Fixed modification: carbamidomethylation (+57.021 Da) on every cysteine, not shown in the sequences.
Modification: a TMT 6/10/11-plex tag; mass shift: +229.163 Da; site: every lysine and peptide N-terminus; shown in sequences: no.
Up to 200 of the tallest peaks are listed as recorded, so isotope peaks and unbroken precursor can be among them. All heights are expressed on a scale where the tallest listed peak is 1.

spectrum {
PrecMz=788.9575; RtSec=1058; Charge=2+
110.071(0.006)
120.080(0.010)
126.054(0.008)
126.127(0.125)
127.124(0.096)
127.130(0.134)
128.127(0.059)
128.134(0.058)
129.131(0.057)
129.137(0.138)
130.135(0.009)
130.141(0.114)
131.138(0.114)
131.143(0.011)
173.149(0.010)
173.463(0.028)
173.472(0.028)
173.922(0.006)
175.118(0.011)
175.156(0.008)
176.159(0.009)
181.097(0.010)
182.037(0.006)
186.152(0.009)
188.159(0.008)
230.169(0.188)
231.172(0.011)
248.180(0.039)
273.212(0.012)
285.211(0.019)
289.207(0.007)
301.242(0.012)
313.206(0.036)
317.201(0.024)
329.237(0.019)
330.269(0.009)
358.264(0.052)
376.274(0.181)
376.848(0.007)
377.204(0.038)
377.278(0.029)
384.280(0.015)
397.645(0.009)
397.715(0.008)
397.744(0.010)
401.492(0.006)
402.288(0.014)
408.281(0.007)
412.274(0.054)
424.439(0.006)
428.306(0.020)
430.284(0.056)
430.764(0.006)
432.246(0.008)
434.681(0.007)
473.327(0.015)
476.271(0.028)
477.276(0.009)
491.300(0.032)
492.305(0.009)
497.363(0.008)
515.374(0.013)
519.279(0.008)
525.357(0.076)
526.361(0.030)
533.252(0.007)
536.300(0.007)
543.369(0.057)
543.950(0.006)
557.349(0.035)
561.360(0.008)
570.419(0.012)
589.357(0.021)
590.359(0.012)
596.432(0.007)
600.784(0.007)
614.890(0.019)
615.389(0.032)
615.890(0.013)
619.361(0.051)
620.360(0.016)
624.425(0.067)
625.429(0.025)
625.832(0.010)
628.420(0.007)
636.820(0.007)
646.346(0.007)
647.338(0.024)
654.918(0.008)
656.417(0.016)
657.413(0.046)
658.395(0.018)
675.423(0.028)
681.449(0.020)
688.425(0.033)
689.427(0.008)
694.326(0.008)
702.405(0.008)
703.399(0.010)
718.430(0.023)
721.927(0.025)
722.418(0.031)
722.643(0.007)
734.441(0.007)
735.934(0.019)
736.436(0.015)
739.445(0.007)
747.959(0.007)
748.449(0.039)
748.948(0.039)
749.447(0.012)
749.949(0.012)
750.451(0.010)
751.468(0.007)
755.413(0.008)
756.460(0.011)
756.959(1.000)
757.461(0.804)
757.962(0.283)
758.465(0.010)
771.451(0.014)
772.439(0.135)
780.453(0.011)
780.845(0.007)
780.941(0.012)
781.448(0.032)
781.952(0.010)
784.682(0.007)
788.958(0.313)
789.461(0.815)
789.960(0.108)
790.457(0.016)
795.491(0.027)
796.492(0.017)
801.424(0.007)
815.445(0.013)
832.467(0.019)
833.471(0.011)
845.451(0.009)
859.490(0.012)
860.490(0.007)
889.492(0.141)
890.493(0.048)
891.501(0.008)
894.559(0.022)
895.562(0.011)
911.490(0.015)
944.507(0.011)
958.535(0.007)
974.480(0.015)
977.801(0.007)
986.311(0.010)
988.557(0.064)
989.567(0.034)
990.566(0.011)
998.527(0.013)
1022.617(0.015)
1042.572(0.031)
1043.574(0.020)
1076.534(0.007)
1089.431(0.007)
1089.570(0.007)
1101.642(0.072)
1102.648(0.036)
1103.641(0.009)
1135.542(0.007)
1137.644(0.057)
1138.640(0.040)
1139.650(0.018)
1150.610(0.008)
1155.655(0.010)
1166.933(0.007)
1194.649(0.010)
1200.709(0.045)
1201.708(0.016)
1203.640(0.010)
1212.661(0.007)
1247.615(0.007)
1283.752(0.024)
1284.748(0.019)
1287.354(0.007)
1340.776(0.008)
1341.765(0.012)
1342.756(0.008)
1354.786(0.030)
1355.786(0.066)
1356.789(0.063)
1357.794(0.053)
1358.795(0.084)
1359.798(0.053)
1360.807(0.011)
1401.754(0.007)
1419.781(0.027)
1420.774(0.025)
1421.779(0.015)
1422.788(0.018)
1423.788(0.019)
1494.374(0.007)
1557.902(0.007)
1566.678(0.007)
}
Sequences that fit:
#1 M(+15.99)VLVGNVQDK, secure
Mods: oxidation on M1
Elemental formula: C63[13C]8H123N15[15N]2O20S
Theoretical neutral mass: 1575.9060 Da
Precursor error: -3.5 ppm
Share of listed intensity explained: 61%
Cleavages seen: 9 of 9
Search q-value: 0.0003
Protein match: ribose-phosphate diphosphokinase (CTHT_0035470, G0S6S9)
Residues: 230-239
Measured neutral mass: 1575.900 Da
Stretches of unproven order: none
Assignments:
126.127: reporter ion
127.124: reporter ion
127.130: reporter ion
128.127: reporter ion
128.134: reporter ion
129.131: reporter ion
129.137: reporter ion
130.135: reporter ion
130.141: reporter ion
131.138: reporter ion
131.143: reporter ion
230.169: cleaved tag
231.172: cleaved tag M+1
358.264: y1-H2O+
376.274: y1+
377.204: b1+
377.278: y1+ M+1
412.274: b2-CH4SO+
476.271: b2+
477.276: b2+ M+1
491.300: y2+
492.305: y2+ M+1
525.357: b3-CH4SO+
526.361: b3-CH4SO+ M+1
561.360: a3+
589.357: b3+
590.359: b3+ M+1
619.361: y3+
620.360: y3+ M+1
624.425: b4-CH4SO+
625.429: b4-CH4SO+ M+1
681.449: b5-CH4SO+
688.425: b4+
689.427: b4+ M+1
718.430: y4+
756.959: prec-CH4SO++
757.461: prec-CH4SO++ M+1
757.962: prec-CH4SO++ M+2
758.465: prec-CH4SO++ M+3
788.958: prec++
795.491: b6-CH4SO+
796.492: b6-CH4SO+ M+1
815.445: y5-NH3+
832.467: y5+
833.471: y5+ M+1
859.490: b6+
860.490: b6+ M+1
889.492: y6+
890.493: y6+ M+1
891.501: y6+ M+2
894.559: b7-CH4SO+
895.562: b7-CH4SO+ M+1
988.557: y7+
989.567: y7+ M+1
990.566: y7+ M+2
1022.617: b8-CH4SO+
1101.642: y8+
1102.648: y8+ M+1
1137.644: b9-CH4SO+
1138.640: b9-CH4SO+ M+1
1139.650: b9-CH4SO+ M+2
1200.709: y9+
1201.708: y9+ M+1

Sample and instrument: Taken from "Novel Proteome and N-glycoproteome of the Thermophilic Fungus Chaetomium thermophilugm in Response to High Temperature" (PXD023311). In terms of species, the sample is from Thermochaetoides thermophila. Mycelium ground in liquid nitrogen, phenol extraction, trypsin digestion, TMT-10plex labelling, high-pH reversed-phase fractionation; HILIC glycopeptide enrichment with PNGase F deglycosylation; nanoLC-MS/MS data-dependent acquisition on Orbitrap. Sample details: strain: CGMCC 3.17990; material: mycelium; medium: CCM medium; time: 3 days growth; temperature: 30, 50 and 55 °C mixed in one TMT set; fraction: 7. Protease: trypsin. Spectra were recorded on Q Exactive Plus using HCD fragmentation.